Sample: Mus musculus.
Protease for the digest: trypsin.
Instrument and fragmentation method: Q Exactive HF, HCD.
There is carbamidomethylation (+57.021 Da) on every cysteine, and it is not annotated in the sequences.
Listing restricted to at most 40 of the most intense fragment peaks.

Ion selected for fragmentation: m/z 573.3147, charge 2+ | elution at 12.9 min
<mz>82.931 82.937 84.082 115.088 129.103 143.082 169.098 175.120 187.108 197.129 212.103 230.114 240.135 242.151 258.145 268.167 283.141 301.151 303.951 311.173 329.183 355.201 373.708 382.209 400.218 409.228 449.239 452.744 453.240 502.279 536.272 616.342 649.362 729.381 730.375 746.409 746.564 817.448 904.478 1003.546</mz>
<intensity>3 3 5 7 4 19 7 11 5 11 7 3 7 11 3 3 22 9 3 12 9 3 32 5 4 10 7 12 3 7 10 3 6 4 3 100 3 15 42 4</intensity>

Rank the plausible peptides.
AAVSAPLSHHR
Reliability: 99%

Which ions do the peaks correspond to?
{"y6": 746.409, "y8": 904.478, "y6 2+": 373.708, "b2": 143.082, "y7": 817.448, "b4-H2O": 311.173, "y8 2+": 452.744, "b3": 242.151, "y1": 175.120, "y7 2+": 409.228, "y4": 536.272, "b4": 329.183, "y9 2+": 502.279, "int AP": 169.098, "int AVS-H2O": 240.135, "a2": 115.088, "y3": 449.239, "y5": 649.362, "int VS": 187.108, "b5-H2O": 382.209, "y6-NH3": 729.381, "b5": 400.218, "y9": 1003.546, "int AVS": 258.145, "int VSAP": 355.201}

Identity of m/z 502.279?
m/z 502.279, ion y9 2+, the last 9 residues (VSAPLSHHR), charge 2+.